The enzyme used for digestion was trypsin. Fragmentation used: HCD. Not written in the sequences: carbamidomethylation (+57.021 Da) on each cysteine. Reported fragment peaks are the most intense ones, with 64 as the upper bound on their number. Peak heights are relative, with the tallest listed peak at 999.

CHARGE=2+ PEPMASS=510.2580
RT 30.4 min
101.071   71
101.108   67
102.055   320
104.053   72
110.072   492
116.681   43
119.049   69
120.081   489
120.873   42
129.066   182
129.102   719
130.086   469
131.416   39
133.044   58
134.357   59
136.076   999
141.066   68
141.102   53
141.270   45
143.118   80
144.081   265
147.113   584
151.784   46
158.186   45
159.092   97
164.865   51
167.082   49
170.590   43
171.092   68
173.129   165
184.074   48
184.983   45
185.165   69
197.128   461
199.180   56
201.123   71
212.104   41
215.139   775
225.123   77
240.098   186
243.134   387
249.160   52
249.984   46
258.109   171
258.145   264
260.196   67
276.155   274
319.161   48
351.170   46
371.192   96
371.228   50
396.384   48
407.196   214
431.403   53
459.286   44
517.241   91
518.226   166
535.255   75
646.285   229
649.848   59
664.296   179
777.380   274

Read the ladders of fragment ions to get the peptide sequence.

Precursor m/z = 510.2580, charge = 2+, neutral mass = 1018.501 Da.

Start at 19.018 (water plus a proton) and follow the y series from the C-terminus:
y1 147.113: +128.095 = K
y2 276.155: +129.042 = E
y3 407.196: +131.041 = M
y4 535.255: +128.059 = Q
y5 664.296: +129.041 = E
y6 777.380: +113.084 = L/I
MH+ - last y ion: 242.13 = a mass that would fit E + L/I, or K + N

Reading, N- to C-terminus: <242.13>LEQMEK (unresolved stretches are given as masses). Any L could be I.

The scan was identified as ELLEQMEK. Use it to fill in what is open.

242.13 = EL (calculated 242.127)
Peptide mass: 1018.500 Da (calculated).

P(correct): 0.99
Matched peaks: 101.071: imm. Q, 101.108: imm. K, 102.055: a1, 104.053: imm. M, 129.102: y1-H2O, 130.086: y1-NH3, 147.113: y1, 215.139: a2, 225.123: b2-H2O, 240.098: internal EQ-H2O, 243.134: b2, 258.109: internal EQ, 258.145: y2-H2O, 276.155: y2, 371.192: internal LEQ, 407.196: y3, 517.241: y4-H2O, 518.226: y4-NH3, 535.255: y4, 646.285: y5-H2O, 664.296: y5, 777.380: y6